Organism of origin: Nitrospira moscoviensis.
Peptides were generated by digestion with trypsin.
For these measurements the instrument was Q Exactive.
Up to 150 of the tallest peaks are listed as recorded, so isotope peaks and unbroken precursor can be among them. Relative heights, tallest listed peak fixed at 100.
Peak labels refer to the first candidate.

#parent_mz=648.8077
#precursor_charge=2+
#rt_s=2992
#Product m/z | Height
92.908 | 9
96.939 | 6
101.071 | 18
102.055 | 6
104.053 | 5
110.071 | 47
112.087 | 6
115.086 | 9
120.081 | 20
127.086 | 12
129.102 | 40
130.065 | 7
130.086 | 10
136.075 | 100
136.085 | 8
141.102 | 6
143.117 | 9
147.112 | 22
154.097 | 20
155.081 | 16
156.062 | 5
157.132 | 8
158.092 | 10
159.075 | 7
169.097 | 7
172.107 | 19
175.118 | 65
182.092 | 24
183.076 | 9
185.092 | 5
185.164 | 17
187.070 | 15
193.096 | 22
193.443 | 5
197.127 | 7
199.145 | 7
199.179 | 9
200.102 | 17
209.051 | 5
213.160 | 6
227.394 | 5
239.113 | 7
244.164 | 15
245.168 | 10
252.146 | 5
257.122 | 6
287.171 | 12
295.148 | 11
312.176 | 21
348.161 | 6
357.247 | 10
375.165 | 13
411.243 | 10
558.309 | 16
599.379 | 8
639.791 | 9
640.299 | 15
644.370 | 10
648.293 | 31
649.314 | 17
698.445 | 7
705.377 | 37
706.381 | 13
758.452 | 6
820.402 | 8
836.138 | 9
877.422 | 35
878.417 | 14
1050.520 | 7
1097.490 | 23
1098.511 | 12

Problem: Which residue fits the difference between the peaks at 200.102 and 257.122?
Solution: Observed 57.020, residue mass 57.021, matched to glycine (G).

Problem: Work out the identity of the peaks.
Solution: a1 = 101.071, imm(H) = 110.071, imm(R-NH3) = 112.087, imm(F) = 120.081, imm(Y) = 136.075, y1-NH3 = 158.092, a2 = 172.107, y1 = 175.118, b2-H2O = 182.092, b2-NH3 = 183.076, b2 = 200.102, b3-H2O = 239.113, b3 = 257.122, y2-NH3 = 295.148, y2 = 312.176, y3 = 411.243, y4 = 558.309, p-H2O++ = 639.791, p-NH3++ = 640.299, y5 = 705.377, y5 iso1 = 706.381, y6 = 820.402, y7 = 877.422

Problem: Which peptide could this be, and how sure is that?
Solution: QAGYGDFFVHR (0.99)

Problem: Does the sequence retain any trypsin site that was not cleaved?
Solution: Missed cleavages: none.

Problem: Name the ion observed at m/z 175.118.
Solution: m/z 175.118: y1, the last residue (R), charge 1+.

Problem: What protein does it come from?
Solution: Peptidase M24 (NITMOv2_0188, A0A0K2G6Q5), residues 318 to 328.

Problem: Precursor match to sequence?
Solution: The calculated m/z equals 648.8096; accordingly, the error equals -3.0 ppm.